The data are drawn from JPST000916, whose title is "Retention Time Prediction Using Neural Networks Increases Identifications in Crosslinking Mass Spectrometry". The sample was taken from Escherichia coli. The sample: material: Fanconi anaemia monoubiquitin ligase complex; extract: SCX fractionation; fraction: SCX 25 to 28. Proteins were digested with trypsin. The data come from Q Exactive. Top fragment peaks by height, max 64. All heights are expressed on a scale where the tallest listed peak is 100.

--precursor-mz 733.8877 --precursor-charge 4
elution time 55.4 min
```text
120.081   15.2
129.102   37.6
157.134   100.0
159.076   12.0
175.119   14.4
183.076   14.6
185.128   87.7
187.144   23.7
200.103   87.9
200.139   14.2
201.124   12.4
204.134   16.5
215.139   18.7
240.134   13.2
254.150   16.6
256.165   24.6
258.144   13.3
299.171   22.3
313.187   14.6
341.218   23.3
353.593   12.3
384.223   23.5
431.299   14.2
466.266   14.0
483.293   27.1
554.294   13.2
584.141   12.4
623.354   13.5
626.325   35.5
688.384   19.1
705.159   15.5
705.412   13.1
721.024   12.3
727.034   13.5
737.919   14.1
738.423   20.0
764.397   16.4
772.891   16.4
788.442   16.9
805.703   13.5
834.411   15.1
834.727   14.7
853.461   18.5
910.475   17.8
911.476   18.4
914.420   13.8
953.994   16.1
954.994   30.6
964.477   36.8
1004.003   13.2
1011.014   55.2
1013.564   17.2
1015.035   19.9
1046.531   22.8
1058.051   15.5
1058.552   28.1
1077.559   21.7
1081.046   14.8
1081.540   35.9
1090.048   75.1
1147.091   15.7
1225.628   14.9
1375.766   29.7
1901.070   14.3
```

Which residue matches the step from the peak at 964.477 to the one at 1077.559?
It works out to 113.082, which fits leucine or isoleucine (L/I) (residue mass 113.084).

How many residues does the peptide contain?
29 residues.

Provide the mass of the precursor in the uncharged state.
2931.522 Da. Working: subtract the proton mass 1.00728 from the m/z, then multiply by 4.

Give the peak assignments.
204.134  y2 +GK
431.299  y4 +KV
764.397  y7 +AM(ox)D
964.477  y9 +AE
1077.559  y10 +I
1375.766  y13 +GKL
688.384  y13^2+
737.919  y14^2+ +V
788.442  y15^2+ +T
910.475  y17^2+ +DE
953.994  y18^2+ +S
1011.014  y19^2+ +N
1046.531  y20^2+ +A
1090.048  y21^2+ +S
727.034  y21^3+
1225.628  y24^2+ +GTI
185.128  b2 +AI
256.165  b3 +A
384.223  b4 +Q
483.293  b5 +V
129.102  y1-H2O
1013.564  y10-CH4SO
1058.051  y21-CH4SO^2+
1081.046  y21-H2O^2+
1081.540  y21-NH3^2+
466.266  b5-NH3
623.354  b7-H2O
157.134  a2
159.076  int GT
187.144  int TI-CO
200.103  int AQ
201.124  int IS
215.139  int TI
240.134  int VGT-H2O
258.144  int VGT
299.171  int AQV
313.187  int IAQ
738.423  y14^2+ isotope
1058.552  y21-CH4SO^2+ isotope

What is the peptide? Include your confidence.
AIAQVGTISANSDETVGKLIAEAM(ox)DKVGK (confidence 99%)

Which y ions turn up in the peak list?
y2, y4, y7, y9, y10, y13, y14, y15, y17, y18, y19, y20, y21 and y24.